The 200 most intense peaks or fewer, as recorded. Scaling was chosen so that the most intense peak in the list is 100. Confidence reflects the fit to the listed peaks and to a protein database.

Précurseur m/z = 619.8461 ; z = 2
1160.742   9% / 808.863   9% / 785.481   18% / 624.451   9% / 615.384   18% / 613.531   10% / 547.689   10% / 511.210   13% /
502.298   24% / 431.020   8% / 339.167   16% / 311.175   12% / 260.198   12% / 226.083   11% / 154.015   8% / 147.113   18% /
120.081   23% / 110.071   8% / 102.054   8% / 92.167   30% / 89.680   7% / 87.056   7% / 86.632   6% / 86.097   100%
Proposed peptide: [Gln->pyro-Glu]-QNLDGLLNQLK [0.99]
Modifications: cyclisation to pyroglutamate on the N-terminus | Chemical formula: C54H91N15O18 | Calculated monoisotopic mass: 1237.6667 Da | Precursor error: +8.9 ppm | Share of listed intensity explained: 63% | Bond coverage: 8 of 10 | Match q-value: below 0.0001 | Protein match: Cytoplasmic dynein 1 heavy chain 1 (Dync1h1, Q9JHU4) | Protein positions: 1359-1369 | Measured neutral mass: 1237.678 Da | Order not fixed by the main ion series: Q1-N2, N8-Q9
Labelled peaks: L/I immonium at 86.097 | y4 at 502.298 | y5 at 615.384 | y1 at 147.113 | y7 at 785.481 | b3 at 339.167 | b5 at 511.210 | a3 at 311.175 | y2 at 260.198 | b2 at 226.083 | N immonium at 87.056

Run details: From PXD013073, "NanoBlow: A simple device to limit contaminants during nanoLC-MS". The origin of the sample is Mus musculus. Digested with trypsin. Note that the data were acquired on Q Exactive with HCD fragmentation.